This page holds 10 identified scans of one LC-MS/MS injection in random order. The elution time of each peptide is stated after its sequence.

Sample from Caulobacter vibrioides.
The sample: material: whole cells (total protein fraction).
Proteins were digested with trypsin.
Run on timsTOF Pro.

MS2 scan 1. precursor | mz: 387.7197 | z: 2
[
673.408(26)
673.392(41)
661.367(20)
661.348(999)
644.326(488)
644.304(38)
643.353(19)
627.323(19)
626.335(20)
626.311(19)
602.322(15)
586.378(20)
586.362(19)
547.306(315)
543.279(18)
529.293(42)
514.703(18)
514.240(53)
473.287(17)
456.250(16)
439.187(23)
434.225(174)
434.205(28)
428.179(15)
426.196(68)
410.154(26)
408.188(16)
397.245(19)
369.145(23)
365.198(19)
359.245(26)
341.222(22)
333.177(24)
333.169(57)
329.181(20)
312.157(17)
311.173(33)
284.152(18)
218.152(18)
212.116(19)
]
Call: INLTDAK
Assignment confidence: 98%
Other contenders: nothing close
Peak identities: [(218.152, "y2"), (333.177, "y3"), (434.225, "y4"), (547.306, "y5"), (661.348, "y6"), (341.222, "b3"), (529.293, "y5-H2O"), (643.353, "y6-H2O"), (644.326, "y6-NH3"), (311.173, "internal NLT-H2O"), (329.181, "internal NLT")]
Recorded at 10.2 min

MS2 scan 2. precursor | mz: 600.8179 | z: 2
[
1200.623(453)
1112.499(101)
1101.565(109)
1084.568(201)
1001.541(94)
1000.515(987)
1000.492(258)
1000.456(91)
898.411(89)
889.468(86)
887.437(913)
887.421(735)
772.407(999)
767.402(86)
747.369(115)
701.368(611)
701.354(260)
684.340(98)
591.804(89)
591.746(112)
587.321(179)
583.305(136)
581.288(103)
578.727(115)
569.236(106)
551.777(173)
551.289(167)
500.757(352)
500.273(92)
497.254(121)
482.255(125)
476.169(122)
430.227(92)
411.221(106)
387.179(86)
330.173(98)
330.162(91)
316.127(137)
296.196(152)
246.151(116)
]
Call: VTLDANNNIAR
Assignment confidence: 99%
Other contenders: nothing close
Peak identities: [(587.321, "y5"), (701.368, "y6"), (772.407, "y7"), (887.437, "y8"), (1000.515, "y9"), (500.757, "y9²⁺"), (1101.565, "y10"), (551.289, "y10²⁺"), (500.273, "b5"), (684.340, "y6-NH3"), (296.196, "b3-H2O"), (411.221, "b4-H2O"), (482.255, "b5-H2O"), (591.804, "precursor-H2O²⁺")]
Recorded at 12.4 min

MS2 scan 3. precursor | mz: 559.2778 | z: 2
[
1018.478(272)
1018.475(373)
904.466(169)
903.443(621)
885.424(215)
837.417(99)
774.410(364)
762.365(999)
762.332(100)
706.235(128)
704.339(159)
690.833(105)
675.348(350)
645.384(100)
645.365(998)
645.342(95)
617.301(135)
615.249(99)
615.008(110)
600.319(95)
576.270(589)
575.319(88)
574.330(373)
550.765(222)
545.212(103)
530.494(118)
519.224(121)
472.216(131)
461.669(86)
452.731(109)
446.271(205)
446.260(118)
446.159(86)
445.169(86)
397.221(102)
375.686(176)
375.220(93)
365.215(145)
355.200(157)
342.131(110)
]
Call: VDEEAQALSR
Assignment confidence: 99%
Other contenders: nothing close
Peak identities: [(446.271, "y4"), (574.330, "y5"), (645.365, "y6"), (774.410, "y7"), (903.443, "y8"), (1018.478, "y9"), (550.765, "precursor-NH3²⁺")]
Recorded at 9.4 min

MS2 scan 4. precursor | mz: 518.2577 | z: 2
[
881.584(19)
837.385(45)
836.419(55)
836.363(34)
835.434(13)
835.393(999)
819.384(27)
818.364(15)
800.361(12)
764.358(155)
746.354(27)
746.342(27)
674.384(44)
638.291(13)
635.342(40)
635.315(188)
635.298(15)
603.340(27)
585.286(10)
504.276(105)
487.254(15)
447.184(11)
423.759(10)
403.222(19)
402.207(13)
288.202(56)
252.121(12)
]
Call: TVAEMTDLR
Assignment confidence: 99%
Other contenders: nothing close
Peak identities: [(288.202, "y2"), (504.276, "y4"), (635.315, "y5"), (764.358, "y6"), (835.393, "y7"), (487.254, "y4-NH3"), (746.354, "y6-H2O"), (818.364, "y7-NH3")]
Recorded at 14.2 min

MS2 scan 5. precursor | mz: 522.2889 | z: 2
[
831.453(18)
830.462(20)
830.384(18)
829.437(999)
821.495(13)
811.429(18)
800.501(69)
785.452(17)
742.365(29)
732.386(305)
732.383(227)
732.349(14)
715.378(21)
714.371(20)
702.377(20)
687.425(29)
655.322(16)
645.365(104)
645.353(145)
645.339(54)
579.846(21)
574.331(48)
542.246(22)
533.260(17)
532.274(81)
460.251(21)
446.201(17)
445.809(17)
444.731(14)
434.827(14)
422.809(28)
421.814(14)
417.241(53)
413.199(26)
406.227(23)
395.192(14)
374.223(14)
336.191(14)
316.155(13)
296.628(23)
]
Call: TLPSLDELR
Assignment confidence: 99%
Other contenders: nothing close
Peak identities: [(417.241, "y3"), (532.274, "y4"), (645.353, "y5"), (732.386, "y6"), (829.437, "y7"), (714.371, "y6-H2O"), (811.429, "y7-H2O"), (413.199, "internal PSLD"), (542.246, "internal PSLDE"), (655.322, "internal PSLDEL")]
Recorded at 21.2 min

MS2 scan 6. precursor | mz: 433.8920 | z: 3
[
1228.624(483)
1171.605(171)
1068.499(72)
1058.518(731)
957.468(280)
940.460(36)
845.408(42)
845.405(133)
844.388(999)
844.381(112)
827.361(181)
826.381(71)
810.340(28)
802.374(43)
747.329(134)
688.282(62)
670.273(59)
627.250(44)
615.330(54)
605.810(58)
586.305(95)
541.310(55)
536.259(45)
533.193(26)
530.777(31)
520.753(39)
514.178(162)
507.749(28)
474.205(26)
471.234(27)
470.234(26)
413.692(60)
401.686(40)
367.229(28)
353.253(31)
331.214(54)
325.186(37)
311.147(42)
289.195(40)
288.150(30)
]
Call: AGLTLPGDEDRR
Assignment confidence: 99%
Other contenders: nothing close
Peak identities: [(331.214, "y2"), (288.150, "y4²⁺"), (747.329, "y6"), (844.388, "y7"), (957.468, "y8"), (1058.518, "y9"), (1171.605, "y10"), (586.305, "y10²⁺"), (1228.624, "y11"), (826.381, "y7-H2O"), (827.361, "y7-NH3"), (413.692, "y7-H2O²⁺"), (470.234, "y8-H2O²⁺"), (520.753, "y9-H2O²⁺"), (605.810, "y11-H2O²⁺"), (325.186, "b4-H2O"), (514.178, "internal PGDED"), (670.273, "internal PGDEDR")]
Recorded at 13.1 min

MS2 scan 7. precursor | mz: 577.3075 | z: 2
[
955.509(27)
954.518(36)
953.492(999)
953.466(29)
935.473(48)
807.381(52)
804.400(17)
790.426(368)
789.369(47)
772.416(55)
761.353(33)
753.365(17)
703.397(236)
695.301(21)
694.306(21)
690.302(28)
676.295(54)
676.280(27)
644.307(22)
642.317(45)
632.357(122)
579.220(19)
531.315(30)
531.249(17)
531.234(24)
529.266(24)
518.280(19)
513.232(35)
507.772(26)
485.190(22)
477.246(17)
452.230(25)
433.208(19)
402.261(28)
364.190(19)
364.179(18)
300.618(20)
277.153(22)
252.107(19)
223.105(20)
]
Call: TVYSATEAAIK
Assignment confidence: 99%
Other contenders: nothing close
Peak identities: [(531.315, "y5"), (632.357, "y6"), (703.397, "y7"), (790.426, "y8"), (953.492, "y9"), (477.246, "y9²⁺"), (364.190, "b3"), (772.416, "y8-H2O"), (935.473, "y9-H2O"), (518.280, "y10-NH3²⁺"), (433.208, "b4-H2O")]
Recorded at 13.5 min

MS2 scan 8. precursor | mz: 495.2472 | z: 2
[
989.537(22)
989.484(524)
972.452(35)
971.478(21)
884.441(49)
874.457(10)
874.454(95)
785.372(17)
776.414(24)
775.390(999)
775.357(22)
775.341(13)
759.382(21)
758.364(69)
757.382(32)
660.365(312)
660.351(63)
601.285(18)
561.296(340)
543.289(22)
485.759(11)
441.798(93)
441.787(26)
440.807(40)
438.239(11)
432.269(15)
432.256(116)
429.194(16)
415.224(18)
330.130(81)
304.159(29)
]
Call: DVDVEKER
Assignment confidence: 99%
Other contenders: nothing close
Peak identities: [(304.159, "y2"), (432.256, "y3"), (561.296, "y4"), (660.365, "y5"), (775.390, "y6"), (874.457, "y7"), (330.130, "b3"), (429.194, "b4"), (415.224, "y3-NH3"), (543.289, "y4-H2O"), (757.382, "y6-H2O"), (758.364, "y6-NH3"), (989.484, "precursor")]
Recorded at 6.0 min

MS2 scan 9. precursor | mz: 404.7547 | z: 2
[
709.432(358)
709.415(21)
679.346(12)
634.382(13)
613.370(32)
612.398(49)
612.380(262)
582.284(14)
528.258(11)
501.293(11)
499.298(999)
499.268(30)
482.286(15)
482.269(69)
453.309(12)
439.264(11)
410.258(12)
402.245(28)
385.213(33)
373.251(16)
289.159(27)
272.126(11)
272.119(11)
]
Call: VPIPINR
Assignment confidence: 99%
Other contenders: nothing close
Peak identities: [(289.159, "y2"), (402.245, "y3"), (499.298, "y4"), (612.380, "y5"), (709.432, "y6"), (634.382, "b6"), (385.213, "y3-NH3"), (482.269, "y4-NH3")]
Recorded at 14.2 min

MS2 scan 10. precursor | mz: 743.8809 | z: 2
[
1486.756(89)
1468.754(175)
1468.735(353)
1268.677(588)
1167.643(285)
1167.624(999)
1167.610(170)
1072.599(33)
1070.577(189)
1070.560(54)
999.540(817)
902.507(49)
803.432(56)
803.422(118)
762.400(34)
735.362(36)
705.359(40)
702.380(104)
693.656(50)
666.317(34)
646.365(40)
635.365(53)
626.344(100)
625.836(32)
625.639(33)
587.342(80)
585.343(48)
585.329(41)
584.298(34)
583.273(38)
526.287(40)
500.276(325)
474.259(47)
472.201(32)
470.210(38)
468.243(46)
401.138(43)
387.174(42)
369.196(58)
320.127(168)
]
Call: SMTPAPVTDIVEAR
Assignment confidence: 99%
Other contenders: nothing close
Peak identities: [(474.259, "y4"), (587.342, "y5"), (702.380, "y6"), (803.422, "y7"), (902.507, "y8"), (999.540, "y9"), (500.276, "y9²⁺"), (1070.577, "y10"), (1167.643, "y11"), (1268.677, "y12"), (320.127, "b3"), (625.836, "y12-H2O²⁺"), (626.344, "y12-NH3²⁺"), (470.210, "b5-H2O"), (666.317, "b7-H2O"), (735.362, "precursor-NH3²⁺"), (1486.756, "precursor"), (526.287, "internal PVTDI")]
Recorded at 21.4 min